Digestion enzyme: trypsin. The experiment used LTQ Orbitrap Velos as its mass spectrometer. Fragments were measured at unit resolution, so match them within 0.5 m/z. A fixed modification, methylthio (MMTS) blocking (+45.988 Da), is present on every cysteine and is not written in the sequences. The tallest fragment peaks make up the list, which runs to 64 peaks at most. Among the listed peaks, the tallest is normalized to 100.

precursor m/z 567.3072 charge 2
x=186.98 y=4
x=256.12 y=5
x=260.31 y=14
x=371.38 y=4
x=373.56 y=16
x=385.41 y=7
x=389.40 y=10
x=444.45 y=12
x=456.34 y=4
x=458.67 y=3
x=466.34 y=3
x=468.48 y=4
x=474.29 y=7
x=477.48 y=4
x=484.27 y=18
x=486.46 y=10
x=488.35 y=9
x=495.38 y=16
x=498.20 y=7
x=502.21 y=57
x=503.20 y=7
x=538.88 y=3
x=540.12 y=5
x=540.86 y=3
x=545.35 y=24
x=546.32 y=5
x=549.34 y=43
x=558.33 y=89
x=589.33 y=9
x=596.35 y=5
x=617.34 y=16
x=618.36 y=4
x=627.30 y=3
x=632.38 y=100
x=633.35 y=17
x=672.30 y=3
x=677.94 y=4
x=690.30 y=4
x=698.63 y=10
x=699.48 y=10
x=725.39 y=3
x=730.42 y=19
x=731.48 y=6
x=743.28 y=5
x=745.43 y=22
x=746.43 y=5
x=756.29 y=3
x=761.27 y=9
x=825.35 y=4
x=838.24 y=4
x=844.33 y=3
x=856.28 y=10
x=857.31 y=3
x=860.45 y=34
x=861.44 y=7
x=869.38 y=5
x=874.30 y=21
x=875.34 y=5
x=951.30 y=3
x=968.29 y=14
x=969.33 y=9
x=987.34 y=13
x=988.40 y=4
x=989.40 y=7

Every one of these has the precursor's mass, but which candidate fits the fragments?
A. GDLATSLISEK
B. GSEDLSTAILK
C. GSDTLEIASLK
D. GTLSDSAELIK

(B)

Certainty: 99%
Identified fragments: {"y2": 260.31, "y4": 444.45, "y5": 545.35, "y6": 632.38, "y7": 745.43, "y8": 860.45, "y9": 989.40, "y9++": 495.38, "y10++": 538.88, "b5": 502.21, "b6": 589.33, "b7": 690.30, "b8": 761.27, "b9": 874.30, "b10": 987.34, "y9-H2O++": 486.46, "b3-H2O": 256.12, "b5-H2O": 484.27, "b7-H2O": 672.30, "b8-H2O": 743.28, "b9-H2O": 856.28, "y7++ or y3": 373.56, "p-H2O++": 558.33, "b5 isotope": 503.20, "y5 isotope": 546.32, "y6 isotope": 633.35, "y7 isotope": 746.43, "b9-H2O isotope": 857.31, "y8 isotope": 861.44, "b9 isotope": 875.34, "b10 isotope": 988.40}